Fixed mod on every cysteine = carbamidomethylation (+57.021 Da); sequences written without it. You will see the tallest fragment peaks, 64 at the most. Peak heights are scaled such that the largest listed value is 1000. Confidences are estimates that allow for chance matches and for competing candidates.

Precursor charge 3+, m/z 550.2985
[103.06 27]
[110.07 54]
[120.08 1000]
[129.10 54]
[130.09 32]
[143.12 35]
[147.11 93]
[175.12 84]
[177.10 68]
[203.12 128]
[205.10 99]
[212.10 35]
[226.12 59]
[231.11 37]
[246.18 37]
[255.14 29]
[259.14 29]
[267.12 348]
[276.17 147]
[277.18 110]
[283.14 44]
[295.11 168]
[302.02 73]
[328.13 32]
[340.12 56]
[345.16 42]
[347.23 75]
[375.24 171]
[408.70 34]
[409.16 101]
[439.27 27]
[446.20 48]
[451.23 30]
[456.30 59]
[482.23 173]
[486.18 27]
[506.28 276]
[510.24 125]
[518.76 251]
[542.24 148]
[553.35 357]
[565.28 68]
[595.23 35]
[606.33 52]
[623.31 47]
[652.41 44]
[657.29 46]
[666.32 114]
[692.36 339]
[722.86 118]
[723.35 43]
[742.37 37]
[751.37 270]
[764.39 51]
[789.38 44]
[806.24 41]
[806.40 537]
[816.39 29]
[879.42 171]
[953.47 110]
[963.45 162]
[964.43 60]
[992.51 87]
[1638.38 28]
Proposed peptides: {"GGPAYTPAGPQVPPLAR": "90%"}
PTMs: none
Elemental formula: C75H117N21O21
Calculated monoisotopic mass: 1647.8733 Da
Precursor error: +0.2 ppm
Intensity explained: 11%
Cleavages seen: 8 of 16
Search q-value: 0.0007
Protein's organism: Homo sapiens
Assignments:
- 175.12: y1
- 212.10: b3
- 255.14: a4
- 277.18: y5²⁺
- 283.14: b4
- 439.27: y8²⁺
- 446.20: b5
- 456.30: y4
- 553.35: y5
- 652.41: y6
Likely co-fragmented peptide: FGISDHIDSACVTVK (3+, m/z 550.27): y1 147.11, b2 205.10, y2 246.18, y3 347.23, y5 606.33, b6 657.29, y7 764.39, y8 879.42, y9 992.51

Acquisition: The specimen is from Homo sapiens. Sample details: run type: pooled QC; method: Q Exactive HF-X, label-free data-dependent acquisition, unfractionated. Digested with trypsin. Fragmentation | HCD.